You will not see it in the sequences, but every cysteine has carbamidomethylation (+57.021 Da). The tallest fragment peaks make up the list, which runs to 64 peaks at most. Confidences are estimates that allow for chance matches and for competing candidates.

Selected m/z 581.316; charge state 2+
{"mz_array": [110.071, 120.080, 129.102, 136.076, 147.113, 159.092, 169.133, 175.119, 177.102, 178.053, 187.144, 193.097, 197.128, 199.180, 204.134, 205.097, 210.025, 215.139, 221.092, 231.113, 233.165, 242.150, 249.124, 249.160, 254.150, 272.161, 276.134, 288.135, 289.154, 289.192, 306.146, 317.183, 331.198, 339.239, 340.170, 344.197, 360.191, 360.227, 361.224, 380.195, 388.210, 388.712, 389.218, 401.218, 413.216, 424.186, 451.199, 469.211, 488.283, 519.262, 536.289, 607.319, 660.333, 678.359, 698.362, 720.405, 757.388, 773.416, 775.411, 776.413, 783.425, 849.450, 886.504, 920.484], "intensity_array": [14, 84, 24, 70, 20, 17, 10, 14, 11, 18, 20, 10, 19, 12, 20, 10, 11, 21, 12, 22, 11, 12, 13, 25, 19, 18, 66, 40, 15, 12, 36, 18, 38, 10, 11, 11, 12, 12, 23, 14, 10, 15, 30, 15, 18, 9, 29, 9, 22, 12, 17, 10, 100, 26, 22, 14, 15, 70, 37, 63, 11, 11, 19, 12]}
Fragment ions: 120.080 immonium F, 129.102 y1-H2O, 147.113 y1, 204.134 y2, 276.134 b3, 360.227 y4, 361.224 a4, 389.218 b4, 488.283 y6, 660.333 y8, 773.416 y9, 886.504 y10
Call: AGFLIGDGAGVGK
Confidence in the match: high
Next best: n/a
PTMs: none
Elemental formula: C52H84N14O16
Calculated monoisotopic mass: 1160.6190 Da
Cleavages seen: 7 of 12
Neutral mass: 1160.617 Da
Stretches of unproven order: A1-F3, G6-D7, G8-A9, G10-V11

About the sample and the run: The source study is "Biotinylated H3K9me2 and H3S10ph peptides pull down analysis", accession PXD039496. The sample is from Mus musculus. Enzymatic digestion was performed using trypsin. The mass spectrometer used for acquisition was Orbitrap Fusion Lumos. Charge deconvolution was applied to those fragments whose charge was readable.